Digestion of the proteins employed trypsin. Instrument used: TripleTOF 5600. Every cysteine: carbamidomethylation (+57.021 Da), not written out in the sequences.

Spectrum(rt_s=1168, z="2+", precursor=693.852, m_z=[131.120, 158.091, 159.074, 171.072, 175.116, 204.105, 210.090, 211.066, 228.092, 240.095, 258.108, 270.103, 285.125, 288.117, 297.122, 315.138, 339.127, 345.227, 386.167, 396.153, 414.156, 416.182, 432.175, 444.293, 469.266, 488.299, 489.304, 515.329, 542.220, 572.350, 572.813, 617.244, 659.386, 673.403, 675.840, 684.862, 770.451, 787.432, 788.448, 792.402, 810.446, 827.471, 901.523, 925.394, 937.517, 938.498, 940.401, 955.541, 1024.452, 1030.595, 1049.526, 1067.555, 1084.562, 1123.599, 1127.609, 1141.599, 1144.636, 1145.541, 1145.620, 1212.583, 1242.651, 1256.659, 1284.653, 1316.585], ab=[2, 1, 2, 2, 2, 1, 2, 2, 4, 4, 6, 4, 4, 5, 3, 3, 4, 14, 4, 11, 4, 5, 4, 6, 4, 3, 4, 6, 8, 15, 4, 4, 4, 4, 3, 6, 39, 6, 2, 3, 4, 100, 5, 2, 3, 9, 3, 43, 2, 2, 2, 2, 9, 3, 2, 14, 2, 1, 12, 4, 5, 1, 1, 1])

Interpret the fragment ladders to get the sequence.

The precursor is at m/z 693.852, its charge is 2+, and its neutral mass is 1385.689 Da.

Reading from the C-terminal end, the y series starts at water plus a proton (19.018):
y1 175.116: +156.098 = R
y3 345.227: +170.111 = possibly A + V, or G + L/I (order not shown)
y4 444.293: +99.066 = V
y5 515.329: +71.036 = A
y6 572.350: +57.021 = G
y7 673.403: +101.053 = T
y8 770.451: +97.048 = P
y9 827.471: +57.020 = G
y10 955.541: +128.070 = Q
y12 1141.599: +186.058 = possibly A + D, or E + G (order not shown)
y13 1242.651: +101.052 = T
Interval from the last y ion to the full peptide (MH+): 144.05 = possibly G + S (order not shown)

b-ion series, N-terminus onward, starting at 1.007 (a proton):
b? 432.175: +431.168 = residues not identified by this step
b? 617.244: +185.069 = possibly A + N, or G + Q (order not shown)
b? 1212.583: +595.339 = residues not identified by this step
Subtracting water and the last b ion from MH+: 156.10 = R

These singly charged ions give only part of the sequence: <144.05>T<186.058>QGPTGAV<170.111>R.

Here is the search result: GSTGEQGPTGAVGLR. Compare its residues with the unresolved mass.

144.05 Da is GS, whose residues add up to 144.053.
186.058 Da is GE, whose residues add up to 186.064.
170.111 Da is GL, whose residues add up to 170.106.
The peptide's calculated mass is 1385.690 Da.

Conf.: 99%
Peak assignments:
| m/z | ion |
|---|---|
| 175.116 | y1 |
| 345.227 | y3 |
| 444.293 | y4 |
| 515.329 | y5 |
| 572.350 | y6 |
| 673.403 | y7 |
| 770.451 | y8 |
| 827.471 | y9 |
| 955.541 | y10 |
| 1084.562 | y11 |
| 1141.599 | y12 |
| 1242.651 | y13 |
| 432.175 | b5 |
| 617.244 | b7 |
| 1212.583 | b14 |
| 158.091 | y1-NH3 |
| 810.446 | y9-NH3 |
| 937.517 | y10-H2O |
| 938.498 | y10-NH3 |
| 469.266 | y10-H2O^2 |
| 1067.555 | y11-NH3 |
| 1123.599 | y12-H2O |
| 285.125 | b4-H2O |
| 414.156 | b5-H2O |
| 542.220 | b6-H2O |
| 925.394 | b11-H2O |
| 1024.452 | b12-H2O |
| 258.108 | internal EQ |
| 288.117 | internal TGE |